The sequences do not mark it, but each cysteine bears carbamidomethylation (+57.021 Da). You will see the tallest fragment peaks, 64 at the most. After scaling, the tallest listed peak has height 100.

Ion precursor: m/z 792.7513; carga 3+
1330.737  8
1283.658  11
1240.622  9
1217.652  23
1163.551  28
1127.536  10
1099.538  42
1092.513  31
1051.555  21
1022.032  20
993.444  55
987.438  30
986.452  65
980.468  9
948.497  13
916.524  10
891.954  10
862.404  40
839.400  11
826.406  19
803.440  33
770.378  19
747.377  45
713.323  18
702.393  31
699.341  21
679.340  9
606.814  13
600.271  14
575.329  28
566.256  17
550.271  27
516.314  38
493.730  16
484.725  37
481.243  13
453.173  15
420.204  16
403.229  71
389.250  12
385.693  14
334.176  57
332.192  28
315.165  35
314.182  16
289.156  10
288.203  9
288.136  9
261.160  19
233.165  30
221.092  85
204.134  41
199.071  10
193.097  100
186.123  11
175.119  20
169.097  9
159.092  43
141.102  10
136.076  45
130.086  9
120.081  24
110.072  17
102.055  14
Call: not identified
Measured neutral mass: 2375.232 Da

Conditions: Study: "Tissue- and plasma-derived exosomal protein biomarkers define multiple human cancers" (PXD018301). Organisms in this study: Homo sapiens and Mus musculus. Recorded for this sample: strain: 4T1 (breast cancer cell line); material: exosomes from cell culture supernatant; extract: sequential ultracentrifugation, tryptic digest. Digested with trypsin. Fragmentation mode: HCD.